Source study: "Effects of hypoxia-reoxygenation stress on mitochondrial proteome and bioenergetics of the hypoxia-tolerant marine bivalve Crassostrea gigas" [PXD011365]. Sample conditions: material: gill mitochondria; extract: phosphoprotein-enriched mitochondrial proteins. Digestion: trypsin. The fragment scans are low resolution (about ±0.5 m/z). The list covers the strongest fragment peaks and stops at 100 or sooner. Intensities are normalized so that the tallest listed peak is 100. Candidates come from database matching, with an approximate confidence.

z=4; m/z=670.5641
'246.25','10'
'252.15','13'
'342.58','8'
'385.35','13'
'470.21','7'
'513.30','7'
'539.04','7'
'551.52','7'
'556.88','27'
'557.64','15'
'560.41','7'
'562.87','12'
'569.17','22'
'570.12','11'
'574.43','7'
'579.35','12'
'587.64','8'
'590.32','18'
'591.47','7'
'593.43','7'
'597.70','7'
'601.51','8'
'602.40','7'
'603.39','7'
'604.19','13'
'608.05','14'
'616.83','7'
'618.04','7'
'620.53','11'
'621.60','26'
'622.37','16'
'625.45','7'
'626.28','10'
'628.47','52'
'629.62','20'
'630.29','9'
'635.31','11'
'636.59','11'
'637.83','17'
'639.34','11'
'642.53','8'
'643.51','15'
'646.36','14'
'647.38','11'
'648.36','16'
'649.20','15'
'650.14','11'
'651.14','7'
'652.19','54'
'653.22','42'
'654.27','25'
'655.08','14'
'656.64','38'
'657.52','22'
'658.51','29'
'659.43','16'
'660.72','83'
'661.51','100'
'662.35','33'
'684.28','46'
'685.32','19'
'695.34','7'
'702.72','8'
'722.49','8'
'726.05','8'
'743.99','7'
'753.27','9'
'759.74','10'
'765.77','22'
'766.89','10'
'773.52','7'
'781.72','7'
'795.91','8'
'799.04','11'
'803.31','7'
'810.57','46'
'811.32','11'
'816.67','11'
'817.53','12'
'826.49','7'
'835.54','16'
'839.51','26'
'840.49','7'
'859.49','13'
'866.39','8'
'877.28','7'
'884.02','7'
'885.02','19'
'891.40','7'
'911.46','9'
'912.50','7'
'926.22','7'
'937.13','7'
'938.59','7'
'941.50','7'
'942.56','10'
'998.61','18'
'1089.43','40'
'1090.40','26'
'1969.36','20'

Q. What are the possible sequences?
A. YSSNEHNEKADEQHVNIPSDIPR - 0.99

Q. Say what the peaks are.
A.
385.35	y(3)+
574.43	y(10)++
590.32	b(15)+++
616.83	y(16)+++
628.47	b(16)+++
684.28	y(6)+
685.32	y(6)+ M+1
702.72	b(12)++ or y(12)++
765.77	b(20)+++
781.72	y(20)+++
795.91	y(14)++
810.57	y(21)+++
826.49	b(14)-H2O++
835.54	b(14)++
839.51	y(22)+++
885.02	b(15)++
911.46	y(8)+
998.61	b(17)++
1089.43	b(9)+

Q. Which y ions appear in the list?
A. y3, y6, y8, y10, y14, y16, y20, y21 and y22.